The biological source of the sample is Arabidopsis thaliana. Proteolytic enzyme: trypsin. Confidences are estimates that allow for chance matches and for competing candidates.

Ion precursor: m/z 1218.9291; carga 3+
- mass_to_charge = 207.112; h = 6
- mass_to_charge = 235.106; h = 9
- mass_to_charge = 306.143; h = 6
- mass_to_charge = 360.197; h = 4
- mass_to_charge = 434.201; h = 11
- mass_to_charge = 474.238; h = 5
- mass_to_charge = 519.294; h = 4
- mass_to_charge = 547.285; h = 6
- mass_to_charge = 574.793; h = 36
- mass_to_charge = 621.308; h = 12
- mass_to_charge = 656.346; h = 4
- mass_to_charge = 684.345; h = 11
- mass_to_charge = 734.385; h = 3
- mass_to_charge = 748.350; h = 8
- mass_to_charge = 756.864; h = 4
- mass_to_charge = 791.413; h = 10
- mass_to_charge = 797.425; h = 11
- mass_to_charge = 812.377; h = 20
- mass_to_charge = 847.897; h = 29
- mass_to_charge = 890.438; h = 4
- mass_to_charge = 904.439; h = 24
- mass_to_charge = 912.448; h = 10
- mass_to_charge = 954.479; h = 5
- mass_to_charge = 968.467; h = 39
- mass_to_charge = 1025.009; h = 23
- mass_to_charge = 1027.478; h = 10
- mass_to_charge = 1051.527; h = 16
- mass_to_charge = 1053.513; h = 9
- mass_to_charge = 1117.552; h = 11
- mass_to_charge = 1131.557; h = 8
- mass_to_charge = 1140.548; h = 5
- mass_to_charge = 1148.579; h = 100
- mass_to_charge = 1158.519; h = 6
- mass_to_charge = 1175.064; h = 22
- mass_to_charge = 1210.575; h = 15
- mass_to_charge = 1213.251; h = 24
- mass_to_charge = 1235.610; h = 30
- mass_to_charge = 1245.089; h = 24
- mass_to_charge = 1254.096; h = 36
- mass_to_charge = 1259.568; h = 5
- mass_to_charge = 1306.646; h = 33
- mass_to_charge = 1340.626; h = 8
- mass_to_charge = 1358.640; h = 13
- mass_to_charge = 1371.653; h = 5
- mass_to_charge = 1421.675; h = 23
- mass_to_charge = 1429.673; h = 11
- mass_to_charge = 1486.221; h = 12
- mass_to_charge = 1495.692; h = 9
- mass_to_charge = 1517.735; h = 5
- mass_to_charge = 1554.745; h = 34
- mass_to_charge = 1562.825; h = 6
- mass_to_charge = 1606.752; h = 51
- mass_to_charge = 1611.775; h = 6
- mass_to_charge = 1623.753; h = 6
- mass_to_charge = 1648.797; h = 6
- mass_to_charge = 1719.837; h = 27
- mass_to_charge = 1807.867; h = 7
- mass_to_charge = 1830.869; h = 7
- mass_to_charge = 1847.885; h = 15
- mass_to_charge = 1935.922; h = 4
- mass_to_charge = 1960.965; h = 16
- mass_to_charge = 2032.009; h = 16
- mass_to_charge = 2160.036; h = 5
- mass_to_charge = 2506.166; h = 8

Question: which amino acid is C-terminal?
Arginine (R)

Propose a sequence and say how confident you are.
AYAQIHLDDMTVHQALQLGQDASPPYGIFNGQR, secure, 99%

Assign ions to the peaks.
y3 360.20 | y4 474.24 | y5 621.31 | y6 734.39 | y7 791.41 | y8 954.48 | y9 1051.53 | y10 1148.58 | y10++ 574.79 | y11 1235.61 | y12 1306.65 | y13 1421.68 | y15 1606.75 | y16 1719.84 | y17 1847.89 | y18 1960.97 | y19 2032.01 | y26++ 1429.67 | y27++ 1486.22 | y28++ 1554.75 | b2 235.11 | b3 306.14 | b4 434.20 | b5 547.29 | b6 684.35 | b7 797.43 | b8 912.45 | b9 1027.48 | b10 1158.52 | b11 1259.57 | b12 1358.64 | b13 1495.69 | b13++ 748.35 | b14 1623.75 | b14++ 812.38 | b15++ 847.90 | b16 1807.87 | b16++ 904.44 | b17 1935.92 | b17++ 968.47 | b18++ 1025.01 | b19++ 1053.51 | b20++ 1117.55 | b21++ 1175.06 | b22++ 1210.58 | b23++ 1254.10 | b28++ 1517.74 | y10-NH3 1131.56 | y17-NH3 1830.87 | y21-NH3++ 1140.55 | b12-H2O 1340.63 | b23-H2O++ 1245.09 | a2 207.11 | a6 656.35 | prec-NH3+++ 1213.25

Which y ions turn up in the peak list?
y3, y4, y5, y6, y7, y8, y9, y10, y11, y12, y13, y15, y16, y17, y18, y19, y26, y27 and y28.

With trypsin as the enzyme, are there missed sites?
Count: 0.

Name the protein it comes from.
Sucrose nonfermenting 4-like protein (SNF4, Q944A6), residues 404 to 436 (other genes whose proteins hold it: 2).